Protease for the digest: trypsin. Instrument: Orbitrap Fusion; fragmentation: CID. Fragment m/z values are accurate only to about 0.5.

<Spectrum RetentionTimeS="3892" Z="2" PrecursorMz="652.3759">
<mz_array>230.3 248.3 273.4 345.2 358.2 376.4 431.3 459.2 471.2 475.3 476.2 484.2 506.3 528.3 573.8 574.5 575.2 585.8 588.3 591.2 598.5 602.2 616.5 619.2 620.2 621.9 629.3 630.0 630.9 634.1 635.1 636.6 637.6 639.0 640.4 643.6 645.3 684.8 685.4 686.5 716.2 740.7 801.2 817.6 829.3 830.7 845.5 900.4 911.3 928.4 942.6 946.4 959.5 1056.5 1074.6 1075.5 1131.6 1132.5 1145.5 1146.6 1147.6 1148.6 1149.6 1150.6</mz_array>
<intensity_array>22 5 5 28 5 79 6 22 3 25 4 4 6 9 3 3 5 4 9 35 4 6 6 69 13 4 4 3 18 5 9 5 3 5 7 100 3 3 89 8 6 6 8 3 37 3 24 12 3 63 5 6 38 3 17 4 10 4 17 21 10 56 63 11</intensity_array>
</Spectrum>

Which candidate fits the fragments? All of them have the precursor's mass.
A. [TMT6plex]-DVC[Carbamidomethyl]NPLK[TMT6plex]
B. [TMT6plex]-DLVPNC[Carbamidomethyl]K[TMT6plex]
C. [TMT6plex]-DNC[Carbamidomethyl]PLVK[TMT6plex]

It's C: [TMT6plex]-DNC[Carbamidomethyl]PLVK[TMT6plex]. b and y ions that find a matching peak: 4 for A, 4 for B and 12 for C.

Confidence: 99%
Peak assignments: 345.2 -> b1, 358.2 -> y1-H2O, 376.4 -> y1, 431.3 -> a2, 459.2 -> b2, 475.3 -> y2, 476.2 -> y2 13C, 588.3 -> y3, 591.2 -> a3, 602.2 -> b3-NH3, 619.2 -> b3, 620.2 -> b3 13C, 643.6 -> precursor-H2O++, 685.4 -> y4, 686.5 -> y4 13C, 716.2 -> b4, 829.3 -> b5, 845.5 -> y5, 928.4 -> b6, 959.5 -> y6